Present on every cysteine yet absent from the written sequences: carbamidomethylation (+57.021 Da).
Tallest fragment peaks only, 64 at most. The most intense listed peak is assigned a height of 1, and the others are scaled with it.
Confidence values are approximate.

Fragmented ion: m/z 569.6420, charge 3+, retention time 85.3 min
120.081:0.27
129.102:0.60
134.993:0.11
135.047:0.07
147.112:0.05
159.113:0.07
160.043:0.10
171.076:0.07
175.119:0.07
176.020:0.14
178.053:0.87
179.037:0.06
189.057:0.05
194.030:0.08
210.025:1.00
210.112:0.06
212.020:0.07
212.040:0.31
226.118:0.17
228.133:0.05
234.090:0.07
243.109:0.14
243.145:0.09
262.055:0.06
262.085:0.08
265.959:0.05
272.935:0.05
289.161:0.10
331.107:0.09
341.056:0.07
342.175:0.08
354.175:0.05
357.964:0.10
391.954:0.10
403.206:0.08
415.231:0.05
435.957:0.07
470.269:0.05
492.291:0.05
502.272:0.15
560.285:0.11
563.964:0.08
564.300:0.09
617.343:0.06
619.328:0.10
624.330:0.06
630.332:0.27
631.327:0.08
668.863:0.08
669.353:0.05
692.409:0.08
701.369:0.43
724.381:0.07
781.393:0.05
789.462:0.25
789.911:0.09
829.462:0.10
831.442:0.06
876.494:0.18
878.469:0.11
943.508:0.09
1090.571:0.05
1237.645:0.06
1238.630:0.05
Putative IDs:
1. KNQVFFNKAQVNNR: high
Modifications: none
Precursor mass error: +1.7 ppm
Explained intensity: 33%
Backbone bonds with an ion: 13 of 13
Neutral mass: 1705.904 Da
Fragment ions:
120.081:0.27 F immonium
129.102:0.60 unassigned
134.993:0.11 unassigned
135.047:0.07 unassigned
147.112:0.05 unassigned
159.113:0.07 unassigned
160.043:0.10 unassigned
171.076:0.07 unassigned
175.119:0.07 y_1
176.020:0.14 unassigned
178.053:0.87 unassigned
179.037:0.06 unassigned
189.057:0.05 unassigned
194.030:0.08 unassigned
210.025:1.00 unassigned
210.112:0.06 unassigned
212.020:0.07 unassigned
212.040:0.31 unassigned
226.118:0.17 b_2-NH3
228.133:0.05 unassigned
234.090:0.07 unassigned
243.109:0.14 unassigned
243.145:0.09 b_2
262.055:0.06 unassigned
262.085:0.08 unassigned
265.959:0.05 unassigned
272.935:0.05 unassigned
289.161:0.10 y_2
331.107:0.09 unassigned
341.056:0.07 unassigned
342.175:0.08 int NQV
354.175:0.05 b_3-NH3
357.964:0.10 unassigned
391.954:0.10 unassigned
403.206:0.08 y_3
415.231:0.05 y_7^2
435.957:0.07 unassigned
470.269:0.05 b_4
492.291:0.05 unassigned
502.272:0.15 y_4
560.285:0.11 unassigned
563.964:0.08 p-NH3^3
564.300:0.09 p-NH3^3+i
617.343:0.06 b_5
619.328:0.10 y_10^2
624.330:0.06 unassigned
630.332:0.27 y_5
631.327:0.08 unassigned
668.863:0.08 y_11^2
669.353:0.05 unassigned
692.409:0.08 unassigned
701.369:0.43 y_6
724.381:0.07 y_12-NH3^2
781.393:0.05 y_13-NH3^2
789.462:0.25 unassigned
789.911:0.09 y_13^2
829.462:0.10 y_7
831.442:0.06 unassigned
876.494:0.18 unassigned
878.469:0.11 unassigned
943.508:0.09 y_8
1090.571:0.05 y_9
1237.645:0.06 y_10
1238.630:0.05 unassigned

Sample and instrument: Proteolysis was carried out with trypsin. Measured on Q Exactive.